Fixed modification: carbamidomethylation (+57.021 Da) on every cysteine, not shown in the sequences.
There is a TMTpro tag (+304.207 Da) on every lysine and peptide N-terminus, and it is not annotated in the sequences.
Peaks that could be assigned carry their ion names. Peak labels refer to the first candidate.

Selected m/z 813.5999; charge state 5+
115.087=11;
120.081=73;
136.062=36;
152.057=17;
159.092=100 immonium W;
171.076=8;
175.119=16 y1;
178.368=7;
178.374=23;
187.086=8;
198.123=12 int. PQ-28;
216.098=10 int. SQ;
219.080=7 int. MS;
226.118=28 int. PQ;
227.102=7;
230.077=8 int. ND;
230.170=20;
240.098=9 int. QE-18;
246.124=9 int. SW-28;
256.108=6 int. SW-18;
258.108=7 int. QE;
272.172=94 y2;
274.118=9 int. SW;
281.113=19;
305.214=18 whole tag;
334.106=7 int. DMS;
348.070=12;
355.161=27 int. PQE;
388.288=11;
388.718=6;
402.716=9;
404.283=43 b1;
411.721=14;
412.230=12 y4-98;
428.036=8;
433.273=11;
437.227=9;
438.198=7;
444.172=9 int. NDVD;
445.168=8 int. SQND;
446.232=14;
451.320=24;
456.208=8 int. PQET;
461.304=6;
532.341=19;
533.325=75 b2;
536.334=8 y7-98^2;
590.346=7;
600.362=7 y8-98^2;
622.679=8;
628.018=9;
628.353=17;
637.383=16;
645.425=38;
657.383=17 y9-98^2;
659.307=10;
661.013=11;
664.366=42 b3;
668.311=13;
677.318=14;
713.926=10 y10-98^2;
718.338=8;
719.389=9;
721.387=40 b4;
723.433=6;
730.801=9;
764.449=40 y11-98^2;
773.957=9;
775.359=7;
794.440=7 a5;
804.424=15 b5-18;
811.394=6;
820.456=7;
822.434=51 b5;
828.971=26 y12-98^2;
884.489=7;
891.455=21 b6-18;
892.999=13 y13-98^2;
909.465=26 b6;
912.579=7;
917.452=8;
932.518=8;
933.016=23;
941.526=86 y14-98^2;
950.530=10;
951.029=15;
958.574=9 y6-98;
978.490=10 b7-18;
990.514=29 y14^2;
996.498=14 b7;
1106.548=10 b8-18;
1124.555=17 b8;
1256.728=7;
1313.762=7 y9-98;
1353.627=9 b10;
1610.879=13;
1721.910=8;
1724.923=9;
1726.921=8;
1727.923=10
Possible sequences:
1. VEMGTSSQNDVDMSWIPQETLNQINKAS(ph)PR - near certain
Formula: C157[13C]14H278N43[15N]4O60PS2; Theoretical neutral mass: 4062.9677 Da; Error: -1.1 ppm; Explained intensity: 59%; From protein: Translocon-associated protein subunit alpha (Ssr1, Q9CY50); Residues: 241-270; Measured neutral mass: 4062.963 Da

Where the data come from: The sample was prepared from Mus musculus. Sample conditions: material: pancreas tissue; extract: phosphopeptide enrichment (Fe-NTA). The proteins underwent trypsin digestion. MS/MS on Orbitrap Fusion Lumos, fragmentation by HCD.